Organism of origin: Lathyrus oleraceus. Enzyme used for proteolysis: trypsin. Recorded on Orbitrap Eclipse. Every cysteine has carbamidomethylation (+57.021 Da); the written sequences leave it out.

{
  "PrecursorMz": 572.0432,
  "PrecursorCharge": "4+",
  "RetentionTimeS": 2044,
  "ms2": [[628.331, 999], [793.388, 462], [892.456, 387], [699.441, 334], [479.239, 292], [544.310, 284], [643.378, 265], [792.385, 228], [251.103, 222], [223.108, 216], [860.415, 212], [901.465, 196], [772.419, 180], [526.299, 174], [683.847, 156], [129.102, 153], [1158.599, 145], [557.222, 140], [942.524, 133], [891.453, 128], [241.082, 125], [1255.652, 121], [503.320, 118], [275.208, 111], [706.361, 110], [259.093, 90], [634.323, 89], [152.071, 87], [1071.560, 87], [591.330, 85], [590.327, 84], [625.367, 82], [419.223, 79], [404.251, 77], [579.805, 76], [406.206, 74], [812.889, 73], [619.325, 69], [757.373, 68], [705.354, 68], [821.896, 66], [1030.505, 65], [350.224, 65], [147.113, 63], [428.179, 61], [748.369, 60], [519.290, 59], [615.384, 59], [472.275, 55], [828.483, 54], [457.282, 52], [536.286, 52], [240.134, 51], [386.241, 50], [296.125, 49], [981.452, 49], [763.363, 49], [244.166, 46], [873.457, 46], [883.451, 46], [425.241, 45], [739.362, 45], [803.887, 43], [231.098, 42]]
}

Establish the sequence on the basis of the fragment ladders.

For the precursor at m/z 572.0432 in charge state 4+, the neutral mass is 2284.144 Da.

y ions, from the C-terminus, starting at water plus a proton (19.018):
y1 147.113: +128.095 = K
y2 275.208: +128.095 = K
y3 404.251: +129.043 = E
y4 503.320: +99.069 = V
y6 699.441: +196.121 = maybe P + V; order not shown
y7 828.483: +129.042 = E
y8 942.524: +114.041 = N
y9 1071.560: +129.036 = E
y10 1158.599: +87.039 = S
y11 1255.652: +97.053 = P
From the last y ion to the intact peptide (MH+): 1029.50 = a gap that this step does not resolve

The b series goes from the N-terminus, and its starting value is a proton (1.007):
b? 457.282: +456.275 = a gap that this step does not resolve
b? 544.310: +87.028 = S
b? 643.378: +99.068 = V
b? 772.419: +129.041 = E
b? 901.465: +129.046 = E
b? 1030.505: +129.040 = E

Together the steps give [gap 456.275]SVEEEPSENE[gap 196.121]VEKK, with each open stretch written as its mass.

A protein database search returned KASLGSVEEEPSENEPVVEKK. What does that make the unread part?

The gap of 456.275 is KASLG, calculated 456.270.
The gap of 196.121 is PV, calculated 196.121.
The whole peptide comes to 2284.143 Da, against 2284.144 measured.

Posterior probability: 99%
Assignments:
129.102: y1-H2O
147.113: y1
231.098: internal EE-CO
241.082: internal EE-H2O
259.093: internal EE
275.208: y2
350.224: y6++
386.241: y3-H2O
404.251: y3
419.223: y11+++
425.241: internal EPVV
428.179: internal PSEN
457.282: b5
503.320: y4
526.299: b6-H2O
536.286: y9++
544.310: b6
557.222: internal PSENE
579.805: y10++
615.384: a7
619.325: y11-H2O++
625.367: b7-H2O
628.331: y11++
643.378: b7
683.847: y12-H2O++
699.441: y6
748.369: y13-H2O++
757.373: y13++
772.419: b8
812.889: y14-H2O++
821.896: y14++
828.483: y7
883.451: b9-H2O
901.465: b9
942.524: y8
1030.505: b10
1071.560: y9
1158.599: y10
1255.652: y11